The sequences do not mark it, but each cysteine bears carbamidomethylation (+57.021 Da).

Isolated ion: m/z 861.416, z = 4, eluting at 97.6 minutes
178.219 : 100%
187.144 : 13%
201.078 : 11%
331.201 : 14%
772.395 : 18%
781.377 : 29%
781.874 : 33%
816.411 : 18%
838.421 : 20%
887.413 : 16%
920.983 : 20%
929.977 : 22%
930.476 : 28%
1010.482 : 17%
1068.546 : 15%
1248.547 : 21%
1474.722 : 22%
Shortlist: {"GLADK[GG]QGPEECDAVALLSLINSCDHFVVDR": "60%", "other": "40%"}
Observed mass: 3441.635 Da
Labelled peaks: 781.874 -> y13++ M+1, 781.377 -> y13++, 930.476 -> y16++ M+1, 1474.722 -> y12+, 929.977 -> y16++, 1248.547 -> y10+, 920.983 -> y16-H2O++, 772.395 -> y6+, 1010.482 -> b9+

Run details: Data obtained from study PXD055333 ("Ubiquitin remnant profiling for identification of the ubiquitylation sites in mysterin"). Source organism: Homo sapiens. The sample: strain: HEK293T; material: cells; genotype: mysterin RING finger mutant (H4014N) overexpression; extract: K-ε-GG ubiquitin remnant peptide enrichment. The proteins were cleaved with trypsin. MS/MS on Orbitrap Fusion Lumos, fragmentation by HCD.